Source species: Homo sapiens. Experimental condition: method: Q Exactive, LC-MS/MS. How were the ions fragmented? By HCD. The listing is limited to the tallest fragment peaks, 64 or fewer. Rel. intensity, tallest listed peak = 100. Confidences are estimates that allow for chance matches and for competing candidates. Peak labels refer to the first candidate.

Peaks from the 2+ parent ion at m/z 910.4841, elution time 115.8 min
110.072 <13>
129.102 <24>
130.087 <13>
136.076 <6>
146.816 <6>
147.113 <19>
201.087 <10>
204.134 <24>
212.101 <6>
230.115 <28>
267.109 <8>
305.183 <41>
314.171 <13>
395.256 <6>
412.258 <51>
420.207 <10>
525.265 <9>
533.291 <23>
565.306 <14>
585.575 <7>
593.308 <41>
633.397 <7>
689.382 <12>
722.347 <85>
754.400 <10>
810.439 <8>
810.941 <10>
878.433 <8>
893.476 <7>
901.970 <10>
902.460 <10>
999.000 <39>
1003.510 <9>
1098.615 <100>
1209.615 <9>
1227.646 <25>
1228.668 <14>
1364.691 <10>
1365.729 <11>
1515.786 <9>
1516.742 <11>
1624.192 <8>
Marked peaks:
147.113	y1 +K
204.134	y2 +G
305.183	y3 +T
420.207	y4 +D
533.291	y5 +L
689.382	y7 +GV
1098.615	y11
1227.646	y12 +E
1364.691	y13 +H
810.439	y16 2+ +LAA
201.087	b2 +AE
314.171	b3 +L
593.308	b6 +AAH
722.347	b7 +E
1003.510	b10 +PAI
1515.786	b15
129.102	y1-H2O
130.087	y1-NH3
565.306	a6
901.970	precursor-NH3 2+
267.109	internal HE
110.072	imm H
810.941	y16 2+ 13C
Match: AELAAHEPAIQGVLDTGK (99%)
Mods: none
Elemental formula: C79H130N22O27
Calculated mass: 1818.9476 Da
Error: +3.3 ppm
Matched intensity: 68%
Order taken from the database: A1-E2, P8-I10, G12-V13